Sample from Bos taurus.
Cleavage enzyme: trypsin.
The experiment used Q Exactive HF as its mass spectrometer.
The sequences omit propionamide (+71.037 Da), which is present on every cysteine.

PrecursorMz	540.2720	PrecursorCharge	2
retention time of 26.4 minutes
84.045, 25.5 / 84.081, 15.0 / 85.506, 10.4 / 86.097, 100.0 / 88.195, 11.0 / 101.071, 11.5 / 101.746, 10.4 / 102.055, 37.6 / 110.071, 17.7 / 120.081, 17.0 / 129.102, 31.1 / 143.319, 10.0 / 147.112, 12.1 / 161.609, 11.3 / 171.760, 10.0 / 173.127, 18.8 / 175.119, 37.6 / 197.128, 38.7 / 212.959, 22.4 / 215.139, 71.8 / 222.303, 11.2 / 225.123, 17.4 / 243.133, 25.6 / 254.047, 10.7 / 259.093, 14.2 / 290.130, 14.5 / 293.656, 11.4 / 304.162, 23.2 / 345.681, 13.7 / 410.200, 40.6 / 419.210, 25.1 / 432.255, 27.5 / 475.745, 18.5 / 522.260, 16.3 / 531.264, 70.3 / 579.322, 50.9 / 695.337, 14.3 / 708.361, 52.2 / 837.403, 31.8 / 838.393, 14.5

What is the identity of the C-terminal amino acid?
R, that is, arginine.

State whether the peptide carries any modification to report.
No, nothing to report.

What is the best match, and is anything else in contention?
1) ELEEFKER: firm

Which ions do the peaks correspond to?
y_1 175.119
y_2 304.162
y_3 432.255
y_4 579.322
y_5 708.361
y_6 837.403
y_6++ 419.210
y_7++ 475.745
b_2 243.133
y_5-H2O++ 345.681
y_6-H2O++ 410.200
b_2-H2O 225.123
a_1 102.055
a_2 215.139
parent-H2O++ 531.264
internal EE 259.093
E-H2O immonium 84.045
K-NH3 immonium 84.081
L/I immonium 86.097
F immonium 120.081